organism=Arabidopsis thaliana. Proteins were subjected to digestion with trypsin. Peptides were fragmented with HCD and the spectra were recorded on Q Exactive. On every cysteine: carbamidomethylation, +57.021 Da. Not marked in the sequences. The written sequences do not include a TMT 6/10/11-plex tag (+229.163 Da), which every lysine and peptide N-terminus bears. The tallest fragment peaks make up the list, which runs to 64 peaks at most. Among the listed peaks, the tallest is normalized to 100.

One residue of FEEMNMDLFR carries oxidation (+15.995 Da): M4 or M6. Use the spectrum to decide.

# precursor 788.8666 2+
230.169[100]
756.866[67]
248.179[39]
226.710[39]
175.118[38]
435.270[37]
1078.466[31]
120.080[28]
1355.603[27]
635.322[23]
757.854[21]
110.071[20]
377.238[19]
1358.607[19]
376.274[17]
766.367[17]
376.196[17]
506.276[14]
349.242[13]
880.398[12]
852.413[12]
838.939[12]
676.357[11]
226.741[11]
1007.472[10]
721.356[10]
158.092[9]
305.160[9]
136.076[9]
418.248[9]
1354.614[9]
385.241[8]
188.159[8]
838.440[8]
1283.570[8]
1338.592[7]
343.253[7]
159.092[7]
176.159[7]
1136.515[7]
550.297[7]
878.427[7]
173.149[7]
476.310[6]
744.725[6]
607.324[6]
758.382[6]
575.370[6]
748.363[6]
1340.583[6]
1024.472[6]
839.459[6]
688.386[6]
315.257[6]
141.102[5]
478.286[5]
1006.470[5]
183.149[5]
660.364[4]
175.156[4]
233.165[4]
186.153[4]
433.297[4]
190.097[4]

M6 accounts for b4 at 766.367 and b5 at 880.398, which M4 cannot do. Localized to M6: FEEMNM[+15.9949]DLFR.

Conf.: strong, 95%
Identified fragments:
120.080: F immonium
158.092: y1-NH3
175.118: y1
230.169: tag ion
305.160: y2-NH3
349.242: a1
377.238: b1
418.248: y3-NH3
435.270: y3
478.286: a2
506.276: b2
550.297: y4
607.324: a3
635.322: b3
756.866: p-CH4SO^2
766.367: b4
852.413: a5
878.427: y7-CH4SO
880.398: b5
1007.472: y8-CH4SO
1078.466: b7-CH4SO
1136.515: y9-CH4SO